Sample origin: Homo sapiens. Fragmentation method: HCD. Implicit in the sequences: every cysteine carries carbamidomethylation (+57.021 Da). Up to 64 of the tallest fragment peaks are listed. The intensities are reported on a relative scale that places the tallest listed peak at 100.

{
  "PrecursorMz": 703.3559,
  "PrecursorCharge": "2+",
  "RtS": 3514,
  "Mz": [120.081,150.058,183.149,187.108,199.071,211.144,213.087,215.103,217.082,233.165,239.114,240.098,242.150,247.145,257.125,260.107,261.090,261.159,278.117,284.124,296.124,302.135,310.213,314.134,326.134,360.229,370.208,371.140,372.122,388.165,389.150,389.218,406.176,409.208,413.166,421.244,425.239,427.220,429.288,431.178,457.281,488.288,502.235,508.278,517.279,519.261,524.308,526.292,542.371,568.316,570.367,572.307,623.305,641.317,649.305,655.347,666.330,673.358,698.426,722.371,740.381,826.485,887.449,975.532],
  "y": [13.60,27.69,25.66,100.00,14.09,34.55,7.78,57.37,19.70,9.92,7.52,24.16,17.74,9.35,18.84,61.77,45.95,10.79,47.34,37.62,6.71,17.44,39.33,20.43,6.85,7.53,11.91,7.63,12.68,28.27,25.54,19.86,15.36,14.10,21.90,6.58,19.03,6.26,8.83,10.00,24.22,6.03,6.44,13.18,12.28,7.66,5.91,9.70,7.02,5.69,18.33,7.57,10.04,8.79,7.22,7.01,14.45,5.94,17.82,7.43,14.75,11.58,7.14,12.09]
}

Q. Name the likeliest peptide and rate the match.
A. DVSEPIVFLQQM
Conf.: confident

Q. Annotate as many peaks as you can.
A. 187.108 a(2), 260.107 y(2)-H2O, 215.103 b(2), 278.117 y(2), 261.090 y(2)-NH3, 310.213 PIV internal, 284.124 b(3)-H2O, 211.144 PI internal, 388.165 y(3)-H2O, 150.058 y(1), 183.149 PI-CO internal, 389.150 y(3)-NH3, 457.281 PIVF internal, 413.166 b(4)-H2O, 314.134 SEP internal, 389.218 FLQ internal, 217.082 SE internal, 257.125 QQ internal, 570.367 PIVFL internal, 698.426 PIVFLQ internal, 242.150 LQ internal, 302.135 b(3), 406.176 y(3), 740.381 b(7), 666.330 y(5), 199.071 SE-H2O internal, 120.081 immonium F, 517.279 FLQQ internal, 975.532 y(8), 370.208 LQQ internal, 261.159 FL internal, 623.305 b(6)-H2O, 431.178 b(4), 233.165 FL-CO internal, 247.145 VF internal, 641.317 b(6), 519.261 y(4), 360.229 IVF internal, 722.371 b(7)-H2O, 649.305 y(5)-NH3, 887.449 b(8), 296.124 SEP-H2O internal, 502.235 y(4)-NH3, 427.220 SEPI internal, 488.288 VFLQ internal

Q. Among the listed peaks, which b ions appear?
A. b2, b3, b4, b6, b7 and b8.

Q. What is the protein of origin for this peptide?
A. E3 ubiquitin-protein ligase TRIM13 (TRIM13, O60858), residues 241 to 252.

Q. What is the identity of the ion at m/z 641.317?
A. At m/z 641.317: b(6), corresponding to the first 6 residues (DVSEPI), charge 1+.